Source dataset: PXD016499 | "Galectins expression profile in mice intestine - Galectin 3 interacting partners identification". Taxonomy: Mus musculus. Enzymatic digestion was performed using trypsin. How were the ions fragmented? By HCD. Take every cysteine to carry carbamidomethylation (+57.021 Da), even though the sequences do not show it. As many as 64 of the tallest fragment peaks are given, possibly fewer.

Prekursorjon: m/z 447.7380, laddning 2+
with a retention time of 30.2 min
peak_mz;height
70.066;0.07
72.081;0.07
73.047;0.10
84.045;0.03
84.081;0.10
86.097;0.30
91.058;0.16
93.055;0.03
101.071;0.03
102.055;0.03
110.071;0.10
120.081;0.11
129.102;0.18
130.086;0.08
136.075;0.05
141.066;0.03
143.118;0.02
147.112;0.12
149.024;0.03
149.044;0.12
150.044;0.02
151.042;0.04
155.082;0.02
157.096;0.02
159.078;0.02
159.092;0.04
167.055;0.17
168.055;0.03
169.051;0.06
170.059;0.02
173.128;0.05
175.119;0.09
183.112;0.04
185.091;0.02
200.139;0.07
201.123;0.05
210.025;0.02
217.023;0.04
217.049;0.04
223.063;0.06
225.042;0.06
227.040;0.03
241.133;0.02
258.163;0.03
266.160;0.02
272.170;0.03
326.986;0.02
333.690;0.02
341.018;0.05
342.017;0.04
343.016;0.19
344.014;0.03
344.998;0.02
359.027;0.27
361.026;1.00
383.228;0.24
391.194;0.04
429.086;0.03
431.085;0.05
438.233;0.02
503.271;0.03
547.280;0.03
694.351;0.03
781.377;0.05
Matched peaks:
m/z 175.119: y1 +R
m/z 547.280: y4 +EDK
m/z 694.351: y5 +F
m/z 201.123: b2 +SL
m/z 183.112: b2-H2O
m/z 173.128: a2
m/z 84.045: imm E-H2O
m/z 84.081: imm K-NH3
m/z 86.097: imm L/I
m/z 102.055: imm E
m/z 120.081: imm F
Peptide candidates:
#1 SLFEDKR (confidence 50%)
Precursor neutral mass: 893.461 Da